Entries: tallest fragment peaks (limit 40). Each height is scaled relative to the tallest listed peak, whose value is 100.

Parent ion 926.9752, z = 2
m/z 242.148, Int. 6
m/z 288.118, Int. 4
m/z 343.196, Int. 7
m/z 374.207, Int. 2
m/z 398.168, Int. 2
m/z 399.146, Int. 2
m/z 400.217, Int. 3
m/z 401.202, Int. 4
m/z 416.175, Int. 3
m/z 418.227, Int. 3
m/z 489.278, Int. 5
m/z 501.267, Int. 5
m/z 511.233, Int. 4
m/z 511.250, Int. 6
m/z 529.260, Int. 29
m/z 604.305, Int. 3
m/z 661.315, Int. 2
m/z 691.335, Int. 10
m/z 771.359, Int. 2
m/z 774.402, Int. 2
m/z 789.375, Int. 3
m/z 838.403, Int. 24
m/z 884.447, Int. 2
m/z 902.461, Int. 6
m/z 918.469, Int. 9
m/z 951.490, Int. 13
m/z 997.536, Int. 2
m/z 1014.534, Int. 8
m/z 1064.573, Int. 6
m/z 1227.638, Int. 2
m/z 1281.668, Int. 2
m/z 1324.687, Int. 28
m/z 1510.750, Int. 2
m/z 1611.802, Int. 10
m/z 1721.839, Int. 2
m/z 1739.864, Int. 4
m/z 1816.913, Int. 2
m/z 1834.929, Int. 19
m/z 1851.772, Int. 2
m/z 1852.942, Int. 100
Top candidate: LQTGEPYLIFSDTVNR
Confidence in the match: 99%
PTMs: none; Formula: C83H129N21O27; Theoretical neutral mass: 1851.9367 Da; Precursor mass error: -0.4 ppm; Bonds covered: 12 of 15; Taxon: Caulobacter vibrioides; Order not shown by the fragments: T13-R16
Interpreted peaks: 242.15 -> b2 | 288.12 -> internal-TGE | 343.20 -> b3 | 374.21 -> internal-PYL | 400.22 -> b4 | 416.18 -> internal-QTGE | 489.28 -> y4 | 501.27 -> a5 | 511.25 -> b5-H2O | 529.26 -> b5 | 604.31 -> y5 | 691.34 -> y6 | 771.36 -> b7-H2O | 789.38 -> b7 | 838.40 -> y7 | 884.45 -> b8-H2O | 902.46 -> b8 | 918.47 -> precursor-NH3++ | 951.49 -> y8 | 997.54 -> b9-H2O | 1064.57 -> y9 | 1227.64 -> y10 | 1324.69 -> y11 | 1510.75 -> y13 | 1611.80 -> y14 | 1721.84 -> y15-H2O | 1739.86 -> y15 | 1852.94 -> precursor

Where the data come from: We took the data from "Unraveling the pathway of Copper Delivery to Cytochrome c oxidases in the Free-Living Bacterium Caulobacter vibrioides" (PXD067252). Sample from Caulobacter vibrioides NA1000. The digest was prepared with trypsin. Instrument: timsTOF Pro.